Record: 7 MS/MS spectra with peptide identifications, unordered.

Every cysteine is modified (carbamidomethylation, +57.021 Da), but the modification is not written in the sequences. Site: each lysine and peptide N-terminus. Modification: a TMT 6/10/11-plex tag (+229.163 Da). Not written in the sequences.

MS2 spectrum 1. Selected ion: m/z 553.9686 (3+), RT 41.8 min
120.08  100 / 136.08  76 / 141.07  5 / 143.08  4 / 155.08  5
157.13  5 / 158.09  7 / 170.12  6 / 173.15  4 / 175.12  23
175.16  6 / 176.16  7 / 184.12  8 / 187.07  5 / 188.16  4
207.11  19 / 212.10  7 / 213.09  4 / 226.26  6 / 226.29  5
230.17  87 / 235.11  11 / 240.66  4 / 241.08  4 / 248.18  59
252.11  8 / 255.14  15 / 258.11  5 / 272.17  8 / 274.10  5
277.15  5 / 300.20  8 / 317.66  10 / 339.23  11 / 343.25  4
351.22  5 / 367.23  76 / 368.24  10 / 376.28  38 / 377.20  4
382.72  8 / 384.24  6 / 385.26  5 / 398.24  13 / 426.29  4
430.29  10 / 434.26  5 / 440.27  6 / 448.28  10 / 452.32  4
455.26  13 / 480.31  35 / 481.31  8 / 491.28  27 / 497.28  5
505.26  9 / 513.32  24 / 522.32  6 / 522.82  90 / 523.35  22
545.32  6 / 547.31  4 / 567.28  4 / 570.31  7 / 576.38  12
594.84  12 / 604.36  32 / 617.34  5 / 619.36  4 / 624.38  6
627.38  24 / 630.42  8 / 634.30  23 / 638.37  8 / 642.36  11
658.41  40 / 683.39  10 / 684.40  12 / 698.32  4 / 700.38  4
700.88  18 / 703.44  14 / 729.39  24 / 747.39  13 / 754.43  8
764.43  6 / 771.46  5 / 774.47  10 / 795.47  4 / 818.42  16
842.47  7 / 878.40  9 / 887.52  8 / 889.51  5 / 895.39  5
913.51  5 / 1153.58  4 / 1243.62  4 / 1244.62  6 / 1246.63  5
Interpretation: M[+15.9949]QELALSEGALPR
Est. probability: 0.90
Other contenders: none found
Formula: C68[13C]4H123N18[15N]O23S
Bonds covered: 11 of 12
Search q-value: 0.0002
Organism: Homo sapiens
Ions assigned: 230.17 [cleaved tag], 513.32 [y5], 729.39 [y7], 175.12 [y1], 634.30 [b3], 818.42 [b5], 255.14 [y2-NH3], 747.39 [b4], 642.36 [y6], 683.39 [b4-CH4SO], 505.26 [b2], 754.43 [b5-CH4SO], 272.17 [y2], 842.47 [y8], 570.31 [b3-CH4SO], 158.09 [y1-NH3], 913.51 [y9], 385.26 [y3], 377.20 [b1]

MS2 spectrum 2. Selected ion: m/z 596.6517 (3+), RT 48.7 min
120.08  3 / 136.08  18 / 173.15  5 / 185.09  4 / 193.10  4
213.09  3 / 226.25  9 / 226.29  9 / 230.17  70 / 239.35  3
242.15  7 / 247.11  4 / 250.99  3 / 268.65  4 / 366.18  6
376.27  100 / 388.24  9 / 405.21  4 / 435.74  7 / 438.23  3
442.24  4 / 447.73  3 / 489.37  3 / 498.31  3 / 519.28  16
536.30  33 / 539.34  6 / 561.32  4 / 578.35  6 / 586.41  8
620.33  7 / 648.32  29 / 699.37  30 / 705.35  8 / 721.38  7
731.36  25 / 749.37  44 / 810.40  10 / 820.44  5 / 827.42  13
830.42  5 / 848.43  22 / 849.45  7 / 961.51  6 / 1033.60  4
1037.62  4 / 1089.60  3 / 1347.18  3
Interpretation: SAMETVLQYCK
Est. probability: 0.99
Other contenders: none found
Formula: C72[13C]8H132N16[15N]2O23S2
Bonds covered: 9 of 10
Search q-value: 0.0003
Organism: Homo sapiens
Ions assigned: 376.27 [y1], 230.17 [cleaved tag], 749.37 [b5], 536.30 [y2], 699.37 [y3], 648.32 [b4], 731.36 [b5-H2O], 848.43 [b6], 136.08 [immonium Y], 519.28 [b3], 827.42 [y4], 810.40 [y4-NH3], 388.24 [b2], 242.15 [int(LQ)], 620.33 [a4], 961.51 [b7], 820.44 [a6], 830.42 [b6-H2O], 405.21 [int(LQY)], 268.65 [y2++]

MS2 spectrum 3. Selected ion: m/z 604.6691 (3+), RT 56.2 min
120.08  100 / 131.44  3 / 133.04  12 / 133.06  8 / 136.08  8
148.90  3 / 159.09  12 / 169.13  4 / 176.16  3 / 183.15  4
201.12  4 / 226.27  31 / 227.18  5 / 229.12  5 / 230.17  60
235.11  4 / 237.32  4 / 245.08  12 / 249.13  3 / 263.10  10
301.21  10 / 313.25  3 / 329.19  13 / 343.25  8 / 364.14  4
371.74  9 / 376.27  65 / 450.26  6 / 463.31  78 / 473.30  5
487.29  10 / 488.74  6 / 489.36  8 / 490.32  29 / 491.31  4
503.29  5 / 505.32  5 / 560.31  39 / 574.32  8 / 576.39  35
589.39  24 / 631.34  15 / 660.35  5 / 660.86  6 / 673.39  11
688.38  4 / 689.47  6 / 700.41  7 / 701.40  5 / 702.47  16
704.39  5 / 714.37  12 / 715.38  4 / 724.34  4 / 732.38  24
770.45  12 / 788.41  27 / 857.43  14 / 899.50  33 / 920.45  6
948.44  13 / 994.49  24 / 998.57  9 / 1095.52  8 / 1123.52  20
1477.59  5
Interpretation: AWSGTFDELLSK
Est. probability: 0.99
Other contenders: none found
Formula: C78[13C]8H132N16[15N]2O24
Bonds covered: 10 of 11
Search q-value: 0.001
Organism: Homo sapiens
Ions assigned: 120.08 [immonium F], 463.31 [y2], 376.27 [y1], 230.17 [cleaved tag], 576.39 [y3], 994.49 [b7], 732.38 [b5], 1123.52 [b8], 631.34 [b4], 159.09 [immonium W], 245.08 [int(DE)], 714.37 [b5-H2O], 263.10 [int(FD)], 487.29 [b2], 301.21 [b1], 574.32 [b3], 1095.52 [a8], 689.47 [y4], 227.18 [int(LL)], 704.39 [a5], 201.12 [int(LS)], 235.11 [int(FD-CO)]

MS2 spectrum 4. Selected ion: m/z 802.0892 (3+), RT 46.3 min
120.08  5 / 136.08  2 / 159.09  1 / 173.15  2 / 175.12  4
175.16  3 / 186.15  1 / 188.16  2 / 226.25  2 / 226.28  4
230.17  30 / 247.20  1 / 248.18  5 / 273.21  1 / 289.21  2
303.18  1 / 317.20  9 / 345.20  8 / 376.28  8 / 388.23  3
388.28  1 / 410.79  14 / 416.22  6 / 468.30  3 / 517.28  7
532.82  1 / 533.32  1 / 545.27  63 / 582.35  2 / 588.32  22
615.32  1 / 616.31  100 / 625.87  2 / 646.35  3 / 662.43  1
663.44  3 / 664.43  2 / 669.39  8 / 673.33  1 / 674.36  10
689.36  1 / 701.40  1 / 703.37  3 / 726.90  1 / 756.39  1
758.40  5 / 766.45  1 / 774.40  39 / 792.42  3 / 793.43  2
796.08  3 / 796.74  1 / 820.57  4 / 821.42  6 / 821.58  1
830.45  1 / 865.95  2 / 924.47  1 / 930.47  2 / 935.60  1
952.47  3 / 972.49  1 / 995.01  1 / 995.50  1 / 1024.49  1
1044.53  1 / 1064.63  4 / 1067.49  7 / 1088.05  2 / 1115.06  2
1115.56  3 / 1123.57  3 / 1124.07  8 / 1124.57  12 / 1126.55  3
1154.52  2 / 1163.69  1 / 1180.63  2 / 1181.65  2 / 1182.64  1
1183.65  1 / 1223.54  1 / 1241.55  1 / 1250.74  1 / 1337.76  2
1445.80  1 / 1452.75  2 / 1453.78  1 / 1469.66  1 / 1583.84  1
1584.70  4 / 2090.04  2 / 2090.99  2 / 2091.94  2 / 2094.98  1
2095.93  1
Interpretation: SVEEFMDSSVEDSKK
Est. probability: 0.99
Other contenders: none found
Formula: C95[13C]12H173N20[15N]3O36S
Bonds covered: 13 of 14
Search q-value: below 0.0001
Organism: Homo sapiens
Ions assigned: 230.17 [cleaved tag], 410.79 [y3++], 674.36 [b4], 317.20 [b1], 669.39 [y8++], 376.28 [y1], 1067.49 [b7], 821.42 [b5], 120.08 [immonium F], 1064.63 [y5], 820.57 [y3], 1584.70 [b12], 468.30 [y4++], 796.08 [prec-H2O+++], 952.47 [b6], 792.42 [y10++], 793.43 [a5], 1337.76 [y8], 1154.52 [b8], 865.95 [y11++], 625.87 [y7++], 289.21 [a1], 582.35 [y6++], 930.47 [y12++], 1223.54 [b9-H2O], 935.60 [y4], 1163.69 [y6], 1241.55 [b9], 995.01 [y13++], 388.28 [a2], 1469.66 [b11], 1583.84 [y10], 533.32 [y5++ isotope], 1044.53 [y14++], 1250.74 [y7], 532.82 [y5++], 726.90 [y9++], 924.47 [a6]

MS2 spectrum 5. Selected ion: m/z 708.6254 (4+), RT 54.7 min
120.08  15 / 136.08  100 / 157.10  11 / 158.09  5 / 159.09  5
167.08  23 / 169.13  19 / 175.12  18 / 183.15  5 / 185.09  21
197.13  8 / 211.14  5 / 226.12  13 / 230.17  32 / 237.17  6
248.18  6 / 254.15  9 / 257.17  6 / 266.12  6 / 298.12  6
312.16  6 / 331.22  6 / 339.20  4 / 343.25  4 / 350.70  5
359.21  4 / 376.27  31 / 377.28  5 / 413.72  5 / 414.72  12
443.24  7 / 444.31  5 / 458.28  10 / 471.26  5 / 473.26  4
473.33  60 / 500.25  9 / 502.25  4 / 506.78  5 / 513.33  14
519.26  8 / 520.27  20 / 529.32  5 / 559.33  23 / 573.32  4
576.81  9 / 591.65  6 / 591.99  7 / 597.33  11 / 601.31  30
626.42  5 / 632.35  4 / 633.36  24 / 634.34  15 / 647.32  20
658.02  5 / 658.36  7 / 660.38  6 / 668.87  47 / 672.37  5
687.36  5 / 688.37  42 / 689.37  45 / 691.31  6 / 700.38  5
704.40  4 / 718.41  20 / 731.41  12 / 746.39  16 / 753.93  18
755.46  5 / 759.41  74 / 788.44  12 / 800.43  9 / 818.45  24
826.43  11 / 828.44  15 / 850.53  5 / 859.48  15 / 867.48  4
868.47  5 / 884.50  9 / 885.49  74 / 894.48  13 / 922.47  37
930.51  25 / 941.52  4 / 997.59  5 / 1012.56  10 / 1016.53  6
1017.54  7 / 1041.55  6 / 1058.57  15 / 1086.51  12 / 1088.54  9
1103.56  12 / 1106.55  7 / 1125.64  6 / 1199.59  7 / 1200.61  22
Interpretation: DQQPQMELPLQGCNITYIPK
Est. probability: 0.90
Other contenders: none found
Formula: C119[13C]8H205N29[15N]2O37S2
Bonds covered: 8 of 19
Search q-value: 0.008
Organism: Homo sapiens
Ions assigned: 136.08 [immonium Y], 473.33 [y2], 230.17 [cleaved tag], 376.27 [y1], 601.31 [b3], 1058.57 [y16-H2O++], 1086.51 [b7], 826.43 [b5], 1199.59 [b8], 237.17 [y2++], 850.53 [y5], 573.32 [a3], 473.26 [b2]

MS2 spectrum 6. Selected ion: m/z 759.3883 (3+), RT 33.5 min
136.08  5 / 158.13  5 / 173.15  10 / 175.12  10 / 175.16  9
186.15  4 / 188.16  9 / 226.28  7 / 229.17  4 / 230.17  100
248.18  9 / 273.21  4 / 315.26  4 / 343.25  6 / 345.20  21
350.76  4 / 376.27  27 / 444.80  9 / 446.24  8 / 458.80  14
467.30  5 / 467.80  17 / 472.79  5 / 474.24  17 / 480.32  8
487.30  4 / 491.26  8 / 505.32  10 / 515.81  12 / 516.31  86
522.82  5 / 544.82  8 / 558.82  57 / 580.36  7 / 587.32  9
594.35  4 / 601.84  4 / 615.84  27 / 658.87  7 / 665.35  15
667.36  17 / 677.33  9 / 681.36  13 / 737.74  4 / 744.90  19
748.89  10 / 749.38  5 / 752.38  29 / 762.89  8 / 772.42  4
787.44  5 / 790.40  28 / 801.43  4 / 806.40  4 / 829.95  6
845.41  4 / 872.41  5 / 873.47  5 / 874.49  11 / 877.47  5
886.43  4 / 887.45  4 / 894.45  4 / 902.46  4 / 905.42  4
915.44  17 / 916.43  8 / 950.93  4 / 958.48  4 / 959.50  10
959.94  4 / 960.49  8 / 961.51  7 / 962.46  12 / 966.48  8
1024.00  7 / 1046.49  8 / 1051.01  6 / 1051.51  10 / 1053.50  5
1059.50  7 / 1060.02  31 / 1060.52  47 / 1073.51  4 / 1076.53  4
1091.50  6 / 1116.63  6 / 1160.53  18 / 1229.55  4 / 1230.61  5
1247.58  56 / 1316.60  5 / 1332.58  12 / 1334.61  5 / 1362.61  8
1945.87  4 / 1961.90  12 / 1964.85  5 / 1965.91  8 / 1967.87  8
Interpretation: DELKGDNMYSCEK
Est. probability: 0.99
Other contenders: none found
Formula: C88[13C]12H161N20[15N]3O32S2
Bonds covered: 11 of 12
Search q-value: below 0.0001
Organism: Homo sapiens
Ions assigned: 230.17 [cleaved tag], 558.82 [b6++], 752.38 [y4], 376.27 [y1], 615.84 [b7++], 345.20 [b1], 1160.53 [y7], 915.44 [y5], 474.24 [b2], 665.35 [y3], 681.36 [b8++], 1332.58 [y9], 505.32 [y2], 587.32 [b3], 1046.49 [y6], 966.48 [y12++], 762.89 [b9++], 446.24 [a2], 1116.63 [b6], 472.79 [b4++], 136.08 [immonium Y], 845.41 [y10++], 487.30 [y2-H2O], 806.40 [b10++], 886.43 [b11++], 950.93 [b12++]

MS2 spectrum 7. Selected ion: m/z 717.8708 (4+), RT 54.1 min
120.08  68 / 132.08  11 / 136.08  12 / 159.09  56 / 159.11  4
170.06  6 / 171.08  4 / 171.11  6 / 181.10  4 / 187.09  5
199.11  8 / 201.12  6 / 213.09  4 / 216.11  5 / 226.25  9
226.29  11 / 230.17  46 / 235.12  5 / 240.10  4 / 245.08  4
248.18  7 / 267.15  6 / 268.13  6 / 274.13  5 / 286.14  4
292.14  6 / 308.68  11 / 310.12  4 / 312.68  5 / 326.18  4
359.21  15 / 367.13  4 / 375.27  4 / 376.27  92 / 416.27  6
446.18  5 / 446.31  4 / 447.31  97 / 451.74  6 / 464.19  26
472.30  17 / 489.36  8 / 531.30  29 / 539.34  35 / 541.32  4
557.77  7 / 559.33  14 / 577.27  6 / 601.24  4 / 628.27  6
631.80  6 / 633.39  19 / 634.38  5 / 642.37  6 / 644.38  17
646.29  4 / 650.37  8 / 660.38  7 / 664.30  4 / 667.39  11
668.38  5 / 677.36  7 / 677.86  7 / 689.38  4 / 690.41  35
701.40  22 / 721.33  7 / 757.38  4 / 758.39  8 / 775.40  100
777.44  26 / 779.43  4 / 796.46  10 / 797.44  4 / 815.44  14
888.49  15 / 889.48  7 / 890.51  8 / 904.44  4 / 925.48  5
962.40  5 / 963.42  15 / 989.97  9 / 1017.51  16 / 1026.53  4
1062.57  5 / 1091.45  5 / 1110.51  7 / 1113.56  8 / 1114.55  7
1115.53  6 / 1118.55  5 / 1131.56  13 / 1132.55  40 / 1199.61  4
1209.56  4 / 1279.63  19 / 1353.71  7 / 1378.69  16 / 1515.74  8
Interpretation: ELSTDIEDFVHPGHGDLSGWAK
Est. probability: 0.99
Other contenders: none found
Formula: C123[13C]8H196N30[15N]2O40
Bonds covered: 18 of 21
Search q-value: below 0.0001
Organism: Homo sapiens
Ions assigned: 775.40 [b5], 447.31 [y2], 376.27 [y1], 120.08 [immonium F], 159.09 [immonium W], 230.17 [cleaved tag], 1132.55 [b8], 690.41 [y4], 464.19 [int(PGHGD)], 777.44 [y5], 633.39 [y3], 1279.63 [b9], 472.30 [b2], 1378.69 [b10], 888.49 [b6], 359.21 [b1], 559.33 [b3], 308.68 [y3-NH3++], 989.97 [b16++], 758.39 [b11++], 890.51 [y6], 1515.74 [b11], 660.38 [b4], 1114.55 [b8-H2O], 677.86 [y11++ isotope], 677.36 [y11++], 1353.71 [y11], 201.12 [int(LS)], 642.37 [b4-H2O], 577.27 [int(PGHGDL)], 292.14 [int(HPG)], 235.12 [int(HP)], 1118.55 [b19++], 1062.57 [y8], 245.08 [int(ED)], 310.12 [int(HGD)], 367.13 [int(GHGD)], 757.38 [b5-H2O], 541.32 [b3-H2O], 1199.61 [y9], 286.14 [int(GDL)]

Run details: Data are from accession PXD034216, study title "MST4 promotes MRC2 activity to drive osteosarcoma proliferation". The biological source of the sample is Homo sapiens. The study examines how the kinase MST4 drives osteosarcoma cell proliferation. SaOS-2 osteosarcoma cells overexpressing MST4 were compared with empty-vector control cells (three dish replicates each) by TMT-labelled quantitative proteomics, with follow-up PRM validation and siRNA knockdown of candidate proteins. Recorded for this sample: strain: SaOS-2; material: osteosarcoma cells; tmt mix: MST4 overexpression and empty vector control, three replicates each. The digestion used trypsin. Acquisition: HCD on Orbitrap Fusion.